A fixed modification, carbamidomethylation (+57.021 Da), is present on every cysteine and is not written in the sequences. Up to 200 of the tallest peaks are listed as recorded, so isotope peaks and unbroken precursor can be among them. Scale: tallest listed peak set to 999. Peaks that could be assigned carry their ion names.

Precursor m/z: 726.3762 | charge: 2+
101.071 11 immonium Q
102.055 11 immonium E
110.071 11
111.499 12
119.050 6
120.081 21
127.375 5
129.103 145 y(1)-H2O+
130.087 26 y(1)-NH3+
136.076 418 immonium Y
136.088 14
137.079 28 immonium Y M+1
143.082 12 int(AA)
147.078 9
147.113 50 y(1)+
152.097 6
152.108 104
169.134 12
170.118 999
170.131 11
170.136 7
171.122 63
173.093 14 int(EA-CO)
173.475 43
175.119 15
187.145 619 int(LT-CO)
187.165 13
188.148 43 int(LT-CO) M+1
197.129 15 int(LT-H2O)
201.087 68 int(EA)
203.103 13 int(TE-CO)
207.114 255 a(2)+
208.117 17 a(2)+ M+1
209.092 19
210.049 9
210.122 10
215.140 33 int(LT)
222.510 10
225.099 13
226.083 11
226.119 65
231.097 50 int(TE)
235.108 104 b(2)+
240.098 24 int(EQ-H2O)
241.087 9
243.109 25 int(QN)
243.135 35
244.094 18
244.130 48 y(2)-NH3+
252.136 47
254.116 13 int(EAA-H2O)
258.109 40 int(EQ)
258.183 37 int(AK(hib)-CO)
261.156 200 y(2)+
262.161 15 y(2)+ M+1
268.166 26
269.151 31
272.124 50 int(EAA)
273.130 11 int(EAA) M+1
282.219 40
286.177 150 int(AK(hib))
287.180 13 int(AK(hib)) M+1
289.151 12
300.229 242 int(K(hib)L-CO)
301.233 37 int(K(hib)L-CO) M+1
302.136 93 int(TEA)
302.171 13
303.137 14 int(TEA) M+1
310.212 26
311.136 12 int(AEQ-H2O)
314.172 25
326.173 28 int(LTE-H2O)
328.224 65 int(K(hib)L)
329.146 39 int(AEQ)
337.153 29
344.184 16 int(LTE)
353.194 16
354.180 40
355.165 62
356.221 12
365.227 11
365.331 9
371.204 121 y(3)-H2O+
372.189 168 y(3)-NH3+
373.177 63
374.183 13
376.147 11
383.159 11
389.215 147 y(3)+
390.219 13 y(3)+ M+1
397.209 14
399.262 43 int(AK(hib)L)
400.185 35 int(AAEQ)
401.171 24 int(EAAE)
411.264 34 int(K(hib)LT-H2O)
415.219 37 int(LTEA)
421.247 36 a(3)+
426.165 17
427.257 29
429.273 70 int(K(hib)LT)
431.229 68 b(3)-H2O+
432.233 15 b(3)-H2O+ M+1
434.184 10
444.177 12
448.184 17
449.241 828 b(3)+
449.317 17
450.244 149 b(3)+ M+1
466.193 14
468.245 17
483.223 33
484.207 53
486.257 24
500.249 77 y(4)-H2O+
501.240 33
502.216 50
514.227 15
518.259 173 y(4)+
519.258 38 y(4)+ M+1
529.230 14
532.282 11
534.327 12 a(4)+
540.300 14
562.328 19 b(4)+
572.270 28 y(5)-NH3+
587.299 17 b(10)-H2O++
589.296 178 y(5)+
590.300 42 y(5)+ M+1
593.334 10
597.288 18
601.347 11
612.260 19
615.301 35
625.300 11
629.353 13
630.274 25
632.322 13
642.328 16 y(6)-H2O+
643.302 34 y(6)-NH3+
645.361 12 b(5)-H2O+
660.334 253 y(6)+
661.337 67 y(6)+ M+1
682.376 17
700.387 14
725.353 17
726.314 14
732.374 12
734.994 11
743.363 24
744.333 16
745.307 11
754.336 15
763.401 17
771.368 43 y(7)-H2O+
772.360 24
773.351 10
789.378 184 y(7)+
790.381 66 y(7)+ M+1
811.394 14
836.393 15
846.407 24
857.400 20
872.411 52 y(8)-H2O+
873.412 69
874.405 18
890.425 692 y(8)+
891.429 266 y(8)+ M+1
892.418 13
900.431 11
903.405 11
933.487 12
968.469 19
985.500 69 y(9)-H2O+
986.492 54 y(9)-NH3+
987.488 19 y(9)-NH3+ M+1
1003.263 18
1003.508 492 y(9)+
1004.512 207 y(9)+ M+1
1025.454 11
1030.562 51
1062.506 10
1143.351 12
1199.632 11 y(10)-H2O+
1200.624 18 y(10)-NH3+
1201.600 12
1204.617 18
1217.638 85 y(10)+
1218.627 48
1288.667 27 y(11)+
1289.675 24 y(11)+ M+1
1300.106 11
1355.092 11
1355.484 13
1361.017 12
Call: YAK(hib)LTEAAEQNK
Match confidence: 90%
Competing matches: none
Modifications: hydroxyisobutyrylation on K3 | Formula: C63H102N16O23 | Intensity explained: 72% | Cleavages seen: 11 of 11 | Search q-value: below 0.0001 | Organism: Mus musculus | Observed mass: 1450.738 Da | Order not shown by the fragments: none

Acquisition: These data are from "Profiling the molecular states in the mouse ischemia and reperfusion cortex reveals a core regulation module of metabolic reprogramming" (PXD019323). Organism: Mus musculus. Brain tissue lysed in 8 M urea, reduced, alkylated, trypsin digested; lactylpeptides enriched with pan anti-lactyllysine antibody beads; nanoLC (EASY-nLC 1000, 15 cm C18) on Q Exactive Plus, DDA top 12. The digest was prepared with trypsin. How were the spectra acquired? On Q Exactive Plus, using HCD.